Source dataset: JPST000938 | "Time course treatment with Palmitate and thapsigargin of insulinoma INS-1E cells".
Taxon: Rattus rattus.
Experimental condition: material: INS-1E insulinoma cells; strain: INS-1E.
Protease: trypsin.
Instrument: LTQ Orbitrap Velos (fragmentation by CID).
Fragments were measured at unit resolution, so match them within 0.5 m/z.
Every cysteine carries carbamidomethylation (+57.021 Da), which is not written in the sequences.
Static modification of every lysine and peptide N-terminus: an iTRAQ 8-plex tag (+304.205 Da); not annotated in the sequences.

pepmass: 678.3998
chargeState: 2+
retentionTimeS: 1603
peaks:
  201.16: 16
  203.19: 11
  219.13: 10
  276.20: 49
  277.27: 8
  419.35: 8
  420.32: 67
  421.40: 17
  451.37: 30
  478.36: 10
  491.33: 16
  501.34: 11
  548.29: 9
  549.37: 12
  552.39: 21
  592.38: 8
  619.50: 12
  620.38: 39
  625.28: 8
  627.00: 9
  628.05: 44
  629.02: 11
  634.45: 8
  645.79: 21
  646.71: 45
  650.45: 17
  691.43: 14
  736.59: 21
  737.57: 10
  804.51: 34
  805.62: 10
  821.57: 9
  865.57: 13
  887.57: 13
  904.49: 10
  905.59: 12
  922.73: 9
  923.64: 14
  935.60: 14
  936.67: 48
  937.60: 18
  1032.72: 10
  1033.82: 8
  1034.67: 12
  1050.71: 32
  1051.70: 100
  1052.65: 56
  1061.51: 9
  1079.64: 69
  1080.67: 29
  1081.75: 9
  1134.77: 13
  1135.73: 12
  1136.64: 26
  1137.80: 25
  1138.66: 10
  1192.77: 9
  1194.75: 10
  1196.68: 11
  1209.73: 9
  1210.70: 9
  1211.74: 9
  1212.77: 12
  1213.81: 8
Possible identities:
1. DAEALTK (98%)
Modifications: only the fixed ones; Matched intensity: 31%; Backbone bonds with an ion: 6 of 6; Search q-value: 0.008; Order not fixed by the main ion series: none
Explained peaks: 451.37 (y1), 552.39 (y2), 736.59 (y4), 865.57 (y5), 936.67 (y6), 420.32 (b1), 491.33 (b2), 620.38 (b3), 691.43 (b4), 804.51 (b5), 905.59 (b6), 887.57 (b6-H2O), 592.38 (a3), 421.40 (b1 isotope), 737.57 (y4 isotope), 805.62 (b5 isotope), 937.60 (y6 isotope)